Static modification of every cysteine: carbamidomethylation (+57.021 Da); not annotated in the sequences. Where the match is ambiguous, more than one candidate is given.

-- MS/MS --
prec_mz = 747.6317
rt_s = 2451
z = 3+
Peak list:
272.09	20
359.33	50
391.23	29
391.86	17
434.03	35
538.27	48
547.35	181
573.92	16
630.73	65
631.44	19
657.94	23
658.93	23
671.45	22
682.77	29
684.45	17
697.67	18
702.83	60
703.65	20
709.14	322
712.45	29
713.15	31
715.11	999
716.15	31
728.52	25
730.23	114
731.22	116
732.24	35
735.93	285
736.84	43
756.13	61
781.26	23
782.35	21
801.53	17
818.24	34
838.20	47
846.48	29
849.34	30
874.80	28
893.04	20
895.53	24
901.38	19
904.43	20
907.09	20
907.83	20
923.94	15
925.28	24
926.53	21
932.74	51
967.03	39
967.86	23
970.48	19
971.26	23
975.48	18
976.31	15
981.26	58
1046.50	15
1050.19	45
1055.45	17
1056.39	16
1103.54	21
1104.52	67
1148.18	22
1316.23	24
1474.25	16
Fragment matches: prec-H3PO4+++ 715.11 | y10++ 547.35 | b6+ 731.22 | y11++ 630.73 | b8+ 981.26 | b16-H2O++ 932.74 | y10-H2O++ 538.27 | y7+ 838.20 | b6+ iso1 732.24 | b3+ 434.03 | b7+ 818.24 | b6-H2O+ 713.15 | b15-H3PO4++ 849.34 | y12++ 712.45 | y8+ 925.28 | b9+ 1148.18 | y2+ 272.09
Candidate peptides: {"CICPSLSYS[+79.9663]PASS[+79.9663]PQSSPR": "fairly high, 90%", "CICPSLSYS[+79.9663]PAS[+79.9663]SPQSSPR": "very low, 5%"}
PTMs: phosphorylation on S9 and phosphorylation on S13; Formula: C86H139N25O37P2S2; Theoretical neutral mass: 2239.8680 Da; Mass error: +2.3 ppm; Explained intensity: 50%; Bond coverage: 8 of 18; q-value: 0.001; Source protein: Calcium/calmodulin-dependent protein kinase kinase 2 (Camkk2, Q8C078); Residues: 121-139

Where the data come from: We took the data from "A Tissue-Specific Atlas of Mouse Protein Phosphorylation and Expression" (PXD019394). Origin (species): Mus musculus. Conditions of this sample: run type: fraction series; material: testis; extract: phosphopeptides, SCX-IMAC enrichment; fraction: 2. Proteins were proteolysed with trypsin. Measured on LTQ Orbitrap (CID). Fragment masses are of low resolution, good to about 0.5 m/z.